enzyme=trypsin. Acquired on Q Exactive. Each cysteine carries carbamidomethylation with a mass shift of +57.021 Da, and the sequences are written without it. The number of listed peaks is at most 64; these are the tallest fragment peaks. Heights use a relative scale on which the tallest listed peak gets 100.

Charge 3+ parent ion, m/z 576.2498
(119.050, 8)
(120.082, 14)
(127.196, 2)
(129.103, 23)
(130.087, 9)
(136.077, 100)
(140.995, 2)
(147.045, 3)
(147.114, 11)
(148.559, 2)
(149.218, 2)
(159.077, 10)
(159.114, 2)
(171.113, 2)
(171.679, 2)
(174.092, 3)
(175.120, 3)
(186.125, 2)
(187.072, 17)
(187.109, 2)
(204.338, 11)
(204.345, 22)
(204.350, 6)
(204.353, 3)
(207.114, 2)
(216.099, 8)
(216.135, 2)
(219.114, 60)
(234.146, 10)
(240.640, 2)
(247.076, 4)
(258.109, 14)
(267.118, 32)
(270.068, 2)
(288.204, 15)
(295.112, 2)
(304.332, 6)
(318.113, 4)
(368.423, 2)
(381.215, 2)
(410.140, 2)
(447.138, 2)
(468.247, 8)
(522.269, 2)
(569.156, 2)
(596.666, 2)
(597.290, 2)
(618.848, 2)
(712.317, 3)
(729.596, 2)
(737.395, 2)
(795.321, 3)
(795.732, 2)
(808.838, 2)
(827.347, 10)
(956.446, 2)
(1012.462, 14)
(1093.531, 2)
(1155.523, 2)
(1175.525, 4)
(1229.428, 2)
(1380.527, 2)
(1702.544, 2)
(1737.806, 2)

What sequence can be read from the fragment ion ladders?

The precursor appears at m/z 576.2498 with charge 3+; its neutral mass is 1725.728 Da.

y series, read from the C-terminus, beginning at water plus a proton (19.018):
y1 147.114: +128.096 = K
y2 234.146: +87.032 = S
y3 381.215: +147.069 = F
y4 468.247: +87.032 = S
y5 597.290: +129.043 = E
y6 712.317: +115.027 = D
y7 827.347: +115.030 = D
y9 1012.462: +185.115 = tentatively G + K, order unknown
y10 1175.525: +163.063 = Y
From the last y ion to the whole peptide (MH+): 551.21 = a gap (residues unknown)

b ions: N-terminus first, starting mass one proton (1.007):
b2 295.112: +294.105 = tentatively F + M(+15.99), or M + Y, order unknown
b3 410.140: +115.028 = D

From b 410.140, y 1175.525 and the neutral mass: 142.08 = possibly A + A

Result: (294.105 Da)D(142.08 Da)Y(185.115 Da)DDESFSK, incomplete where a mass is shown.

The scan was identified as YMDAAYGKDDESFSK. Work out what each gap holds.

294.105 Da is YM, whose residues add up to 294.104.
142.08 Da is AA, whose residues add up to 142.074.
185.115 Da is GK, whose residues add up to 185.116.
The peptide's calculated mass is 1725.719 Da.

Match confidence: confident
Explained peaks: 120.082 imm. F; 129.103 y1-H2O; 130.087 y1-NH3; 136.077 imm. Y; 147.114 y1; 159.077 int DA-CO; 186.125 int GK; 187.072 int DA; 216.135 y2-H2O; 234.146 y2; 247.076 int MD; 258.109 int DAA; 267.118 a2; 295.112 b2; 318.113 int MDA; 381.215 y3; 410.140 b3; 447.138 int DDES; 468.247 y4; 597.290 y5; 712.317 y6; 827.347 y7; 1012.462 y9; 1175.525 y10